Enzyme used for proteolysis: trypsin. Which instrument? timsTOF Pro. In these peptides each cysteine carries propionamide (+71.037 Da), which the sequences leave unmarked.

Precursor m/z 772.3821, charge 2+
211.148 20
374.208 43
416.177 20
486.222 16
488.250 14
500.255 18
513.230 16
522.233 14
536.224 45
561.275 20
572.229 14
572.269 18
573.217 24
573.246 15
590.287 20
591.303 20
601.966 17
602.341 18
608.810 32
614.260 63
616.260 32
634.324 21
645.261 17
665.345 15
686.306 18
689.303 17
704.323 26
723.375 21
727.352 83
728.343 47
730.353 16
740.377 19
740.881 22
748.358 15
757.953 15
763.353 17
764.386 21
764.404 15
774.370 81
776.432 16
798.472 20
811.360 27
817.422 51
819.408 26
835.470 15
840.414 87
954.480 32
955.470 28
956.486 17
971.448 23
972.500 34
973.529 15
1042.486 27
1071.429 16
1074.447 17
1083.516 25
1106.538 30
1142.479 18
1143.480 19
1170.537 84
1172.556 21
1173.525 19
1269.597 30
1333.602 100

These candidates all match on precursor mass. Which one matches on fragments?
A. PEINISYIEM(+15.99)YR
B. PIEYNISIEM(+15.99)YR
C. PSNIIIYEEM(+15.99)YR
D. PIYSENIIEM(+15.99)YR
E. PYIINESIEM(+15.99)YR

PIYSENIIEM(+15.99)YR, option D. The matched b and y ions number 3 for A, 4 for B, 1 for C, 11 for D and 5 for E.

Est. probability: 99%
Ions assigned:
1333.60 y10
840.41 y6
1170.54 y9
727.35 y5
614.26 y4
817.42 b7
374.21 b3
954.48 y7
704.32 b6
1083.52 y8
740.88 prec-CH4SO^2+i
590.29 b5
740.38 prec-CH4SO^2
572.27 b5-H2O
686.31 b6-H2O
776.43 y6-CH4SO